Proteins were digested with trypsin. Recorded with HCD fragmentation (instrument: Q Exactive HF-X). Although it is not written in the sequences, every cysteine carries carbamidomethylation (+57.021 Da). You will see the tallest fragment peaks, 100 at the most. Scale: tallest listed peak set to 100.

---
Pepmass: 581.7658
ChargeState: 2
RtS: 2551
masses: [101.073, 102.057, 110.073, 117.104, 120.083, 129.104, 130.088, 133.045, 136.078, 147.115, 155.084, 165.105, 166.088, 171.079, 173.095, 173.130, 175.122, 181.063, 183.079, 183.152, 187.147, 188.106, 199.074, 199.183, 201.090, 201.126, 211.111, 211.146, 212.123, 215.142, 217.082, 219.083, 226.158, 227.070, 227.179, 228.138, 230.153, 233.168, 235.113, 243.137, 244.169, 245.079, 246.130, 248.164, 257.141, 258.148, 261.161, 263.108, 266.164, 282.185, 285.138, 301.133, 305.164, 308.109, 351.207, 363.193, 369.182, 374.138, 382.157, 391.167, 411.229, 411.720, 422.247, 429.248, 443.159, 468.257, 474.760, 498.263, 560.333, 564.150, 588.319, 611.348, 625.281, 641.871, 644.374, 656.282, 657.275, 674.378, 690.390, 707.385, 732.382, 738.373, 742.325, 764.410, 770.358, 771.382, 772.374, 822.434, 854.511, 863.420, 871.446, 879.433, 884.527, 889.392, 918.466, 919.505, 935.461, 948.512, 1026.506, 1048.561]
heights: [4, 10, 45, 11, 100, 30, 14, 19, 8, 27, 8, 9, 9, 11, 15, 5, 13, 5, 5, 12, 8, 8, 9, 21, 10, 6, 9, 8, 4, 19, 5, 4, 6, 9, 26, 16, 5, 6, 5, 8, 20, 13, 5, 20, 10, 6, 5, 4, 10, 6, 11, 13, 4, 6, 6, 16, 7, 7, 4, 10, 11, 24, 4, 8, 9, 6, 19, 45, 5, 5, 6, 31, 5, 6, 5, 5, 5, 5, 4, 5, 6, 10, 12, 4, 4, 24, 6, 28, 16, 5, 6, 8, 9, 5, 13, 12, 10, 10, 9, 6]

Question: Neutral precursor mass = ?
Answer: With 1.00728 as the proton mass, (m/z − 1.00728) × 2 = 1161.517 Da.

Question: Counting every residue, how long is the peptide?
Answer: Residues: 9.

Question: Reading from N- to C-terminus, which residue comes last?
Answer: K (lysine).

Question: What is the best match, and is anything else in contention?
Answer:
  EDFCISYTK	0.99

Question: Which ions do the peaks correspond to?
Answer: 102.057 a1 | 120.083 immonium F | 129.104 y1-18 | 130.088 y1-17 | 133.045 immonium C(cam) | 136.078 immonium Y | 147.115 y1 | 217.082 a2 | 227.070 b2-18 | 230.153 y2-18 | 245.079 b2 | 248.164 y2 | 374.138 b3-18 | 411.229 y3 | 498.263 y4 | 611.348 y5 | 771.382 y6

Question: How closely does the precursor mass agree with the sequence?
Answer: m/z calculated: 581.7579. Resulting error: +13.6 ppm.

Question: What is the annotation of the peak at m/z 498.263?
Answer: m/z 498.263 is identified as y4, representing the last 4 residues (SYTK), charge 1+.

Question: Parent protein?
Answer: PadR family transcriptional regulator (CKN69_12815, A0A2R8A292, Carnobacterium divergens), residues 55 to 63.